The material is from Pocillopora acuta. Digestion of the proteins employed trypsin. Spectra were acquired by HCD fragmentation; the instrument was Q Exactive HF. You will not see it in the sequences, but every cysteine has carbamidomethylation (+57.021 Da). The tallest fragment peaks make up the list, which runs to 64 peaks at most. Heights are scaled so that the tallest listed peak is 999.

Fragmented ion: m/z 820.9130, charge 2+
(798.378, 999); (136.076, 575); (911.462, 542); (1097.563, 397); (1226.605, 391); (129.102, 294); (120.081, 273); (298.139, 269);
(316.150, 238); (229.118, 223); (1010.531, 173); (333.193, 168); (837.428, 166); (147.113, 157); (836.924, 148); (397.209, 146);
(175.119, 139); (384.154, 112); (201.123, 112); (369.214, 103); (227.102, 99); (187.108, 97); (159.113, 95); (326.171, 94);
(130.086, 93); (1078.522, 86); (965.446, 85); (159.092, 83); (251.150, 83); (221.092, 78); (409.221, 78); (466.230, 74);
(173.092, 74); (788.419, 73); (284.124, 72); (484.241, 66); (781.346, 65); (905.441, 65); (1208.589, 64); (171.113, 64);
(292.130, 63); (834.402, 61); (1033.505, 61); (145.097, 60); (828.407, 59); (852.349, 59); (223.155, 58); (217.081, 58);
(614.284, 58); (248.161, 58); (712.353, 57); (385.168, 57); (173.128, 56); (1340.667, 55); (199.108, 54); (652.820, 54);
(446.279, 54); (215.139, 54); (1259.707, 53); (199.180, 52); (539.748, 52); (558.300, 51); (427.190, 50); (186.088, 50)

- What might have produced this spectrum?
  1) LDSVESVIPYEYAR, 99%

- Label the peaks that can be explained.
  imm. Y (136.076), SV-CO internal (159.113), y1 (175.119), SV internal (187.108), a2 (201.123), ES internal (217.081), b2 (229.118), b3-H2O (298.139), b3 (316.150), b4-H2O (397.209), y3 (409.221), b7-H2O (712.353), y6-NH3 (781.346), y6 (798.378), y7 (911.462), y8 (1010.531), y9 (1097.563), y10-H2O (1208.589), y10 (1226.605)